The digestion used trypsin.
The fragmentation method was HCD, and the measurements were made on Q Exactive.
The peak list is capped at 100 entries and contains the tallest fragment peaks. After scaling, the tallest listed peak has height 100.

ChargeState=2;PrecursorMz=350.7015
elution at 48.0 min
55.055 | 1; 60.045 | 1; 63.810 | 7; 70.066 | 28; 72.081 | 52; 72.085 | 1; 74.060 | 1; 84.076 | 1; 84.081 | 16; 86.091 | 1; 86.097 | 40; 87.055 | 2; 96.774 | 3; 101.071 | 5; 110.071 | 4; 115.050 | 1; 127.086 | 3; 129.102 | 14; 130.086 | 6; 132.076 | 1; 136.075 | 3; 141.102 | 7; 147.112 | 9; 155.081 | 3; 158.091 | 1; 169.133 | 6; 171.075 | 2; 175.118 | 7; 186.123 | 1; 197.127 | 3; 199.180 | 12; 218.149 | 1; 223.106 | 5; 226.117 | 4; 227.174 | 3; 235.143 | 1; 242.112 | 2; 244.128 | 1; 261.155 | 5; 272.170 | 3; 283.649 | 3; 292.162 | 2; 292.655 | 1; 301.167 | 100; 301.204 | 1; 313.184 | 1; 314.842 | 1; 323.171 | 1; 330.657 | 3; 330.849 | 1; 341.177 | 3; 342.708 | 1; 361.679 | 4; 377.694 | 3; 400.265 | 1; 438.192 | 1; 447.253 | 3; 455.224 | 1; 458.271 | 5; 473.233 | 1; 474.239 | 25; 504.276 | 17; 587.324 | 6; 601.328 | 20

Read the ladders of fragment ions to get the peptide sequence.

The precursor appears at m/z 350.7015 with charge 2+; its neutral mass is 699.388 Da.

From a start of water plus a proton (19.018), the y ions read from the C-terminal end:
y1 147.112: +128.094 = K
y2 261.155: +114.043 = N
y 447.253: +186.098 = a gap that fits W, or S + V (order open)
y 504.276: +57.023 = G
y 601.328: +97.052 = P
End of the y ladder to MH+: 99.07 = V

The b-ion series, read from the N-terminus, with a start of 1.007 (one proton):
b2 197.127: +196.120 = a gap that fits P + V (order open)
b4 341.177: +144.050 = a gap that fits G + S (order open)
MH+ less water exceeds the last b ion by 341.21, corresponding to an unread stretch

Given the precursor mass, the b ion at 341.177 and the y ion at 447.253 break bonds that are 87.03 apart: S
Given the precursor mass, the b ion at 341.177 and the y ion at 261.155 break bonds that are 99.07 apart: V

The peptide that matches is VPGSVNK, with a calculated mass of 699.392 Da.

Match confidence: confident, 99%
Peak assignments: 147.11 = y1 +K | 261.16 = y2 +N | 447.25 = y4 +SV | 504.28 = y5 +G | 601.33 = y6 +P | 301.17 = y6++ | 197.13 = b2 +VP | 341.18 = b4 +GS | 129.10 = y1-H2O | 130.09 = y1-NH3 | 244.13 = y2-NH3 | 292.16 = y6-H2O++ | 292.66 = y6-NH3++ | 323.17 = b4-H2O | 169.13 = a2 | 313.18 = a4 | 127.09 = int(PG-CO) | 155.08 = int(PG) | 242.11 = int(PGS) | 455.22 = int(PGSVN) | 60.05 = imm S | 70.07 = imm P | 72.08 = imm V | 84.08 = imm K-NH3 | 87.06 = imm N